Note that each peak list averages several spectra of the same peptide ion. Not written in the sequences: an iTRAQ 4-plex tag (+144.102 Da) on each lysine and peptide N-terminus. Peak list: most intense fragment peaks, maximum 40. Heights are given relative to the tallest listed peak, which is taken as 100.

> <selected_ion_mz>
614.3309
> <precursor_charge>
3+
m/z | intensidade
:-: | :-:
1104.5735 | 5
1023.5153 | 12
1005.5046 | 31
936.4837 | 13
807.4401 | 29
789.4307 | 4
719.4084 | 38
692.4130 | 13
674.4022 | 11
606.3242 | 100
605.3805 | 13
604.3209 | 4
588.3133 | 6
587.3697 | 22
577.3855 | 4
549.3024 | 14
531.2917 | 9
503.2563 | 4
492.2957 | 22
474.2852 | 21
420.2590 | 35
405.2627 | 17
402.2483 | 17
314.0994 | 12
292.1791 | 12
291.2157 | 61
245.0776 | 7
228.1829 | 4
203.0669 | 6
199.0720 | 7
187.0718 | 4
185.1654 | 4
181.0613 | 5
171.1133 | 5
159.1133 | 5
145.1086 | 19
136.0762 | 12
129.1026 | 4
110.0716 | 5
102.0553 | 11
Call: FLSLSDESVLGEEK
How sure: very high
Elemental formula: C76[13C]6H133N17[15N]2O28; Intensity explained: 89%; Order not shown by the fragments: none
Ion assignments: 102.0553 imm. E | 145.1086 cleaved tag | 171.1133 int(LG) | 187.0718 int(GE) | 203.0669 int(SD) | 245.0776 int(DE) | 291.2157 y1 | 292.1791 b1 | 402.2483 y2-H2O | 405.2627 b2 | 420.2590 y2 | 474.2852 b3-H2O | 492.2957 b3 | 531.2917 y3-H2O | 549.3024 y3 | 577.3855 a4 | 587.3697 b4-H2O | 588.3133 y4-H2O | 605.3805 b4 | 606.3242 y4 | 674.4022 b5-H2O | 692.4130 b5 | 719.4084 y5 | 789.4307 b6-H2O | 807.4401 b6 | 936.4837 b7 | 1005.5046 b8-H2O | 1023.5153 b8 | 1104.5735 b9-H2O

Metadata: Sample source (organism): Plasmodium falciparum. The spectra were recorded with HCD fragmentation.